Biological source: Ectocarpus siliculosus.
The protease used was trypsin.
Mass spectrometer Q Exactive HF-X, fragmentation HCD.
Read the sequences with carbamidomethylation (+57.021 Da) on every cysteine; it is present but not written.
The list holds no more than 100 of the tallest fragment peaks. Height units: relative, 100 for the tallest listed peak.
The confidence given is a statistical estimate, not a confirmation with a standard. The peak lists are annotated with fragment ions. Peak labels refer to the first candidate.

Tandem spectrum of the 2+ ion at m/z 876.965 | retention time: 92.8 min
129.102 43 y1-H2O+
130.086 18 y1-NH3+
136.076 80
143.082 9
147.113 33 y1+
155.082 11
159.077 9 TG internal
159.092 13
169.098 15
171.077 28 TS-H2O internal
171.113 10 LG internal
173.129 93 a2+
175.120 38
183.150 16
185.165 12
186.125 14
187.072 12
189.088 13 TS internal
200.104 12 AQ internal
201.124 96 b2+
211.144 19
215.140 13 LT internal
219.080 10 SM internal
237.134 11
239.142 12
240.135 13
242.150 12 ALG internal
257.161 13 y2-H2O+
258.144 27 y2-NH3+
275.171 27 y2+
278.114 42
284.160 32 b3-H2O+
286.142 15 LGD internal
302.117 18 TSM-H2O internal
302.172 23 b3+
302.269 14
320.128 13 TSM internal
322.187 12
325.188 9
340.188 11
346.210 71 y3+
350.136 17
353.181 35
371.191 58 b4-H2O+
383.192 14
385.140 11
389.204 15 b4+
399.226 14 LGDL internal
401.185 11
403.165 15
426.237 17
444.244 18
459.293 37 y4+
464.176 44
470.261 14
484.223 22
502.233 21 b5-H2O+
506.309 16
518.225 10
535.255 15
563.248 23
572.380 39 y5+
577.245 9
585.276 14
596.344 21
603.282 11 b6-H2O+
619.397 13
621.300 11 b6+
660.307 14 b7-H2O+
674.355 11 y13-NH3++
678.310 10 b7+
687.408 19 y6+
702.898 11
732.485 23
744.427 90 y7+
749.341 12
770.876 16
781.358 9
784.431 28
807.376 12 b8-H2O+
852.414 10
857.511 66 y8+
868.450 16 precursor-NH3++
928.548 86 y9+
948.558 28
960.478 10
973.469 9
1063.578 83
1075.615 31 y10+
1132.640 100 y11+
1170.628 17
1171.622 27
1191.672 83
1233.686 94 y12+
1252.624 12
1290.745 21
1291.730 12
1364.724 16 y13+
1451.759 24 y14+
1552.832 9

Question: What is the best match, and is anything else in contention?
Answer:
* SLTSMTGFALGDLLAQK | very strong